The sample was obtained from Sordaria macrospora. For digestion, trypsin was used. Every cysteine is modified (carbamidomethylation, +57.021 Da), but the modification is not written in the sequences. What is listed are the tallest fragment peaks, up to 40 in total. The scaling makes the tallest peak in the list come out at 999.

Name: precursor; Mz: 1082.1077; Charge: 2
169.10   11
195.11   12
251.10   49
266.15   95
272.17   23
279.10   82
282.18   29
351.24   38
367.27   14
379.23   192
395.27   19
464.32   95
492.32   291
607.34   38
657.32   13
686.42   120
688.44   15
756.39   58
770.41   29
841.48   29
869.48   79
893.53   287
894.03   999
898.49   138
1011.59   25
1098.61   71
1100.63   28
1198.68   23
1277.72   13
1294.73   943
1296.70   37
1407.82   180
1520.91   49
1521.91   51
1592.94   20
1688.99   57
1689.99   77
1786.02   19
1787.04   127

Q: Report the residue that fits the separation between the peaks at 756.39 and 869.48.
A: Peak-to-peak difference 113.09; matches leucine or isoleucine (L/I), residue mass 113.08.

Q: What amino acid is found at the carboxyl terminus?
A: Arginine [R].

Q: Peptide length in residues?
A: It has 20 residues.

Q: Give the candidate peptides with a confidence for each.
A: DYVPPALLPVSIPDLTSLPR, probability 99%

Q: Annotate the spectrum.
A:
* 169.10 = int. PA
* 195.11 = int. PP
* 251.10 = a2
* 266.15 = int. PPA
* 272.17 = y2
* 279.10 = b2
* 282.18 = int. PAL
* 379.23 = int. PPAL
* 395.27 = int. PALL
* 492.32 = int. PPALL
* 686.42 = y6
* 756.39 = b7
* 841.48 = a8
* 869.48 = b8
* 893.53 = y17(2+)
* 898.49 = y8
* 1011.59 = y9
* 1098.61 = y10
* 1277.72 = y12-17
* 1294.73 = y12
* 1407.82 = y13
* 1520.91 = y14
* 1521.91 = y14 isotope
* 1688.99 = y16
* 1689.99 = y16 isotope
* 1786.02 = y17

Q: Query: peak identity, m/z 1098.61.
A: The peak at m/z 1098.61 belongs to y10, i.e. the last 10 residues (SIPDLTSLPR), charge 1+.

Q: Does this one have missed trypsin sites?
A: No missed sites.

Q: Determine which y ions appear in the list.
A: y2, y6, y8, y9, y10, y12, y13, y14, y16 and y17.

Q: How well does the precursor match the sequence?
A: The theoretical value, m/z 1082.1066, yields a relative error of +1.0 ppm.